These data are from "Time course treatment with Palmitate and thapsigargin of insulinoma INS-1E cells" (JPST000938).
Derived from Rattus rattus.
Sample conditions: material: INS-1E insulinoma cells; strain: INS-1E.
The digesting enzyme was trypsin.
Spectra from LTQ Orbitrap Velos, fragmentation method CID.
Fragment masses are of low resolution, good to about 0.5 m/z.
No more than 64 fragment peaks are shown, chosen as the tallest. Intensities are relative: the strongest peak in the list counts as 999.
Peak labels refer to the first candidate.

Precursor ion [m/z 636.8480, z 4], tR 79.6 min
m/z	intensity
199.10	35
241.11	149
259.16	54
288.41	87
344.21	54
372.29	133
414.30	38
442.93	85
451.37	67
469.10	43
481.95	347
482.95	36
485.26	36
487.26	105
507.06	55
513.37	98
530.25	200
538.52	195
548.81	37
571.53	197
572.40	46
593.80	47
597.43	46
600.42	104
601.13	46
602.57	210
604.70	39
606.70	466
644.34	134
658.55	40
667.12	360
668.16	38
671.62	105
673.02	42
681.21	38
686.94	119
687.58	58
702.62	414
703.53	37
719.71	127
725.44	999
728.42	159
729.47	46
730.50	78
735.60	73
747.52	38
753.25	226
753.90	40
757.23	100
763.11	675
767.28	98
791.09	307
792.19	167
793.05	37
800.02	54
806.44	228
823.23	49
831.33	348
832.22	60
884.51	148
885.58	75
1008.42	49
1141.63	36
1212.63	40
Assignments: 288.41 is y2 | 530.25 is y4 | 481.95 is y5^2+ | 538.52 is y6^2+ | 602.57 is y7^2+ | 667.12 is y8^2+ | 702.62 is y9^2+ | 767.28 is y10^2+ | 831.33 is y11^2+ | 644.34 is y13^3+ | 686.94 is y14^3+ | 725.44 is y15^3+ | 763.11 is y16^3+ | 259.16 is b2 | 372.29 is b3 | 487.26 is b4 | 728.42 is b6 | 884.51 is b7 | 442.93 is b7^2+ | 1141.63 is b9 | 571.53 is b9^2+ | 1212.63 is b10 | 671.62 is b11^2+ | 735.60 is b12^2+ | 753.25 is b16^3+ | 791.09 is b17^3+ | 513.37 is y4-NH3 | 241.11 is b2-H2O | 344.21 is a3 | 606.70 is b10^2+ or y12^3+ | 729.47 is b6 isotope | 885.58 is b7 isotope
Assignment: [+42.0106]-SELDQLRQEAEQLK[+304.2054]NQIR (firm, 99%)
Modifications: acetylation on the N-terminus and an iTRAQ 8-plex tag on K14
Calculated mass: 2543.3610 Da
Error: +0.7 ppm
Intensity explained: 78%
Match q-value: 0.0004
Source protein: Guanine nucleotide-binding protein G(I)/G(S)/G(T) subunit beta-1 (Gnb1, P54311)
Location: 2-19